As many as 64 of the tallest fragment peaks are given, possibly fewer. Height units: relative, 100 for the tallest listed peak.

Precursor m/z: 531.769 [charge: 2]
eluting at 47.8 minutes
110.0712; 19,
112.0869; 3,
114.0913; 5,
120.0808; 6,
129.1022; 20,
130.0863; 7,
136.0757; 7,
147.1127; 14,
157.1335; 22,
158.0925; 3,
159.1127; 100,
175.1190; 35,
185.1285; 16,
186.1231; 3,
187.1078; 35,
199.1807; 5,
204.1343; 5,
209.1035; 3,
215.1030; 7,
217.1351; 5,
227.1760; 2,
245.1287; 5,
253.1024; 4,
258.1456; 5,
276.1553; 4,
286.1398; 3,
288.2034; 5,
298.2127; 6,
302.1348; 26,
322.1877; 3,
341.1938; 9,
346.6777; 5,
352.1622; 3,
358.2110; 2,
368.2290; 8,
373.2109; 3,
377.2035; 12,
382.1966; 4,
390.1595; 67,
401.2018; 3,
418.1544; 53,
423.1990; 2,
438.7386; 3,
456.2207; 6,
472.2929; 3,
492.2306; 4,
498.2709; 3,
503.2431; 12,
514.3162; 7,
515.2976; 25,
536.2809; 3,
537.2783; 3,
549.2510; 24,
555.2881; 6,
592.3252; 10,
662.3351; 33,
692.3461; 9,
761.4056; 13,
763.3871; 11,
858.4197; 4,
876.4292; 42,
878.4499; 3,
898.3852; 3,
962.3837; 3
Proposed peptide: SVDVLGDTEK (confidence 99%)
PTMs: none; Molecular formula: C44H75N11O19; Theoretical neutral mass: 1061.5241 Da; Matched intensity: 46%; Backbone bonds with an ion: 8 of 9; From protein: AMMECR1 domain-containing protein (Q6EXA5); Protein's organism: Dehalobacter restrictus; Precursor neutral mass: 1061.523 Da
Annotation:
ion	m/z
y1	147.1127
y2	276.1553
y3	377.2035
y4	492.2306
y5	549.2510
y6	662.3351
y7	761.4056
y8	876.4292
b2	187.1078
b3	302.1348
b4	401.2018
y1-H2O	129.1022
y1-NH3	130.0863
y2-H2O	258.1456
y8-H2O	858.4197
a2	159.1127
a4	373.2109
VD internal	215.1030
LGD internal	286.1398

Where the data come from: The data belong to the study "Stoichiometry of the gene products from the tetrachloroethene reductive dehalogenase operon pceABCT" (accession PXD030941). Sample from Dehalobacter restrictus. Cell-free extracts and soluble and membrane fractions from cultures grown on H2 with tetrachloroethene were analysed by discovery shotgun proteomics. These runs guided peptide selection for a targeted, heavy-peptide quantification. enzyme=trypsin. MS/MS on Orbitrap Exploris 480, fragmentation by HCD.